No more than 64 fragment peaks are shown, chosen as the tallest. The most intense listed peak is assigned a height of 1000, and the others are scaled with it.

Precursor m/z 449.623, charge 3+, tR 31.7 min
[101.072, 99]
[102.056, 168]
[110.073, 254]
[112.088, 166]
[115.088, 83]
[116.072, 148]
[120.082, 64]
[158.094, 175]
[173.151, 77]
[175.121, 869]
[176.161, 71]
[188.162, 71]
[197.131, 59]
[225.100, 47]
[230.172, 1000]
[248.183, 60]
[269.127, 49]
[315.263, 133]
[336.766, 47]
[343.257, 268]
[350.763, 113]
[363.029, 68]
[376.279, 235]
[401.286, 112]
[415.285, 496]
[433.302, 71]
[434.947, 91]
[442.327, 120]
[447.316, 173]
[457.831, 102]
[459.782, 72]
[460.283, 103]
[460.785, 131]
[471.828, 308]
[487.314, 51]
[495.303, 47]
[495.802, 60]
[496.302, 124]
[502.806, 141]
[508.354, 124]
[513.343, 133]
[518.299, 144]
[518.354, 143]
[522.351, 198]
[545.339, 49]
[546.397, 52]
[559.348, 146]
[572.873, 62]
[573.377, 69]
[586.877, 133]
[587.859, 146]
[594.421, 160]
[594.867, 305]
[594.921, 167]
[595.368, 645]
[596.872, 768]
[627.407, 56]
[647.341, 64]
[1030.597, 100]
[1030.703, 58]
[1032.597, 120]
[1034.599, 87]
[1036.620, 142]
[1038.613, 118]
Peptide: (tmt)-IK(tmt)ELTER 0.99
Mods: a TMT 6/10/11-plex tag on the N-terminus and a TMT 6/10/11-plex tag on K2 | Theoretical neutral mass: 1345.8335 Da | Explained intensity: 42% | Cleavages seen: 6 of 6 | Observed mass: 1345.847 Da | Residues the ladder does not order: none
Annotated peaks:
[101.072, 99] [unknown]
[102.056, 168] [immonium E]
[110.073, 254] [unknown]
[112.088, 166] [immonium R-NH3]
[115.088, 83] [unknown]
[116.072, 148] [unknown]
[120.082, 64] [unknown]
[158.094, 175] [y1-NH3]
[173.151, 77] [unknown]
[175.121, 869] [y1]
[176.161, 71] [unknown]
[188.162, 71] [unknown]
[197.131, 59] [unknown]
[225.100, 47] [unknown]
[230.172, 1000] [whole tag]
[248.183, 60] [unknown]
[269.127, 49] [unknown]
[315.263, 133] [a1]
[336.766, 47] [unknown]
[343.257, 268] [b1]
[350.763, 113] [b2++]
[363.029, 68] [unknown]
[376.279, 235] [unknown]
[401.286, 112] [unknown]
[415.285, 496] [b3++]
[433.302, 71] [unknown]
[434.947, 91] [unknown]
[442.327, 120] [unknown]
[447.316, 173] [unknown]
[457.831, 102] [unknown]
[459.782, 72] [unknown]
[460.283, 103] [unknown]
[460.785, 131] [unknown]
[471.828, 308] [b4++]
[487.314, 51] [unknown]
[495.303, 47] [unknown]
[495.802, 60] [unknown]
[496.302, 124] [unknown]
[502.806, 141] [y6++]
[508.354, 124] [unknown]
[513.343, 133] [b5-H2O++]
[518.299, 144] [y4]
[518.354, 143] [unknown]
[522.351, 198] [b5++]
[545.339, 49] [unknown]
[546.397, 52] [unknown]
[559.348, 146] [unknown]
[572.873, 62] [unknown]
[573.377, 69] [unknown]
[586.877, 133] [b6++]
[587.859, 146] [unknown]
[594.421, 160] [unknown]
[594.867, 305] [unknown]
[594.921, 167] [unknown]
[595.368, 645] [unknown]
[596.872, 768] [unknown]
[627.407, 56] [unknown]
[647.341, 64] [y5]
[1030.597, 100] [unknown]
[1030.703, 58] [unknown]
[1032.597, 120] [unknown]
[1034.599, 87] [unknown]
[1036.620, 142] [unknown]
[1038.613, 118] [unknown]

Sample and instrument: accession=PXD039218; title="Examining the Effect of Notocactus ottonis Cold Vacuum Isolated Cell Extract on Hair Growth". Topical application of a cactus (Notocactus ottonis) cell extract, minoxidil (positive control) or vehicle was tested for hair growth in mice. Back skin was sampled at 1, 2 and 3 weeks for TMT-based proteomics. Skin proteins extracted, FASP trypsin digestion, TMT 10-plex labelling, basic pH reversed-phase stage-tip fractionation into 12 fractions, LC-MS/MS on Q Exactive. Experimental condition: organism: Mus musculus; material: skin; treatment: vehicle (propylene glycol, ethanol, water); time: 1 week; fraction: 4. The protease used was trypsin. How were the spectra acquired? On Q Exactive, using HCD.